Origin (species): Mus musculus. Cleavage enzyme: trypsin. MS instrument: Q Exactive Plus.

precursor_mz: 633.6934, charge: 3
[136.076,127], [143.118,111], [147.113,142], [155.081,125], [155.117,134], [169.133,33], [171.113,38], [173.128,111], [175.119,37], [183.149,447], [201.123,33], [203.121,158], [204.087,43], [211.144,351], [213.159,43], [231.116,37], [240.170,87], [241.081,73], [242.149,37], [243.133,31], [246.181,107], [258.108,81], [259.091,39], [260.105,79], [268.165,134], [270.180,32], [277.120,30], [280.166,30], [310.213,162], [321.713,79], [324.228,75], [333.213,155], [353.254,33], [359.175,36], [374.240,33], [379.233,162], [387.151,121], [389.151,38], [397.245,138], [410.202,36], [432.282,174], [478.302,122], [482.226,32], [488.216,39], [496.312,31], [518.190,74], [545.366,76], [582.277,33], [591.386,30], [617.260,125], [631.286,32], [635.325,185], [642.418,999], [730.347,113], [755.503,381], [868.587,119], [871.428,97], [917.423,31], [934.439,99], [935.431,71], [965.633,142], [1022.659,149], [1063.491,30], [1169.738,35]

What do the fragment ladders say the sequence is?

Precursor m/z = 633.6934, charge = 3+, neutral mass = 1898.058 Da.

Stepping through the y ions from the C-terminus, beginning from water plus a proton (19.018):
y1 147.113: +128.095 = K
y2 246.181: +99.068 = V
y3 333.213: +87.032 = S
y4 432.282: +99.069 = V
y5 545.366: +113.084 = L/I
y6 642.418: +97.052 = P
y7 755.503: +113.085 = L/I
y8 868.587: +113.084 = L/I
y9 965.633: +97.046 = P
y10 1022.659: +57.026 = G
y11 1169.738: +147.079 = F
Final y -> MH+: 729.33 = a gap that this step does not resolve

Beginning at a proton (1.007), read the b ions from the N-terminus:
b2 231.116: +230.109 = a gap, perhaps E + T, or M + V
b3 359.175: +128.059 = Q
b4 488.216: +129.041 = E
b5 617.260: +129.044 = E
b6 730.347: +113.087 = L/I
b8 934.439: +204.092 = a gap, perhaps F + G

So far the sequence reads [gap 230.109]QEELFGPLLPLVSVK, with masses in place of the unread parts. L is written for L/I.

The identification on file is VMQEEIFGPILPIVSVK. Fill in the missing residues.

VM weighs 230.109, for the gap of 230.109.
Peptide mass: 1898.059 Da (calculated).

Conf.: 99%
Assigned peaks: 147.113 (y1), 155.081 (GP internal), 183.149 (PI-28 internal), 203.121 (a2), 211.144 (PI internal), 213.159 (IV internal), 231.116 (b2), 241.081 (EE-18 internal), 243.133 (EI internal), 246.181 (y2), 258.108 (QE internal), 259.091 (EE internal), 260.105 (MQ internal), 268.165 (GPI internal), 310.213 (PIV internal), 321.713 (y6^2), 324.228 (PIL internal), 333.213 (y3), 359.175 (b3), 387.151 (QEE internal), 389.151 (MQE internal), 397.245 (PIVS internal), 432.282 (y4), 488.216 (b4), 496.312 (PIVSV internal), 518.190 (MQEE internal), 545.366 (y5), 617.260 (b5), 642.418 (y6), 730.347 (b6), 755.503 (y7), 868.587 (y8), 934.439 (b8), 965.633 (y9), 1022.659 (y10), 1169.738 (y11)